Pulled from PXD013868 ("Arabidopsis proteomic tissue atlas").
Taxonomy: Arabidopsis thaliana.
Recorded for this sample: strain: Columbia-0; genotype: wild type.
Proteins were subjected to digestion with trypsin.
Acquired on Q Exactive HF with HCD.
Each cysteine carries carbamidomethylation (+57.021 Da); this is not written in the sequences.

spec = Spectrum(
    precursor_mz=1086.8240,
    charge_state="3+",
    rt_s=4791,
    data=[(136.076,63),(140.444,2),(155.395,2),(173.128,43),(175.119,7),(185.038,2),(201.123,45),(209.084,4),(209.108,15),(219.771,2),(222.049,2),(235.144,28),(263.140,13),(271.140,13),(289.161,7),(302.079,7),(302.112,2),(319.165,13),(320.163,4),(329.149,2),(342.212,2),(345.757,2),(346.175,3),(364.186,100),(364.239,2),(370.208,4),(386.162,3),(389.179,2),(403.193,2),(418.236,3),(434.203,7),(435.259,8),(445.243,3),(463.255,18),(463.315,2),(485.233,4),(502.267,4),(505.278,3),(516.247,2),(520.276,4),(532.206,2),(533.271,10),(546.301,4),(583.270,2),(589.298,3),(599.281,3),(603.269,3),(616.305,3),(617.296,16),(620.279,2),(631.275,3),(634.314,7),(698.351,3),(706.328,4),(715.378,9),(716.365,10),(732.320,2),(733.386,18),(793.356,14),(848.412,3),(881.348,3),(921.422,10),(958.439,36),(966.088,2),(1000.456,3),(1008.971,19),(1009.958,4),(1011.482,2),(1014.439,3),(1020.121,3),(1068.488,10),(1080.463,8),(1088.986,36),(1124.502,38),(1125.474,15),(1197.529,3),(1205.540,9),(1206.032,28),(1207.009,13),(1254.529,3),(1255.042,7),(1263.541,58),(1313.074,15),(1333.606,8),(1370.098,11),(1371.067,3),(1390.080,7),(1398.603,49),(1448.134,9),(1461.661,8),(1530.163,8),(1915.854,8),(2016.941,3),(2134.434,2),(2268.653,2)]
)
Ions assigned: y1 at 175.119, y2 at 289.161, y5 at 546.301, y6 at 706.328, y7 at 793.356, y8 at 921.422, y9 at 1068.488, y10 at 1205.540, y10(2+) at 603.269, y11 at 1333.606, y12 at 1461.661, y16 at 1915.854, y16(2+) at 958.439, y17(2+) at 1008.971, y18(2+) at 1088.986, y19(2+) at 1124.502, y20(2+) at 1206.032, y21(2+) at 1263.541, y22(2+) at 1313.074, y23(2+) at 1370.098, y24(2+) at 1398.603, y25(2+) at 1448.134, y26(3+) at 1020.121, b2 at 201.123, b3 at 364.186, b4 at 463.255, b5 at 520.276, b6 at 634.314, b7 at 733.386, b8 at 848.412, b9 at 1011.482, y17-17(2+) at 1000.456, y18-17(2+) at 1080.463, y21-18(2+) at 1254.529, y21-17(2+) at 1255.042, y24-17(2+) at 1390.080, b3-18 at 346.175, b4-18 at 445.243, b5-18 at 502.267, b6-18 at 616.305, b6-17 at 617.296, b7-18 at 715.378, b7-17 at 716.365, a2 at 173.128, a4 at 435.259, internal YV-28 at 235.144, internal YV at 263.140, internal VGN at 271.140, internal YVG at 320.163, internal VGNV at 370.208, internal YVGN at 434.203, internal EVQQ at 485.233, internal PEEVQ at 583.270, Y immonium at 136.076
Best candidate: SIYVGNVDYACTPEEVQQHFQSCGTVNR 99%
Cleavages seen: 21 of 27
Observed mass: 3257.450 Da
Order not shown by the fragments: S1-I2, P13-V16, G24-V26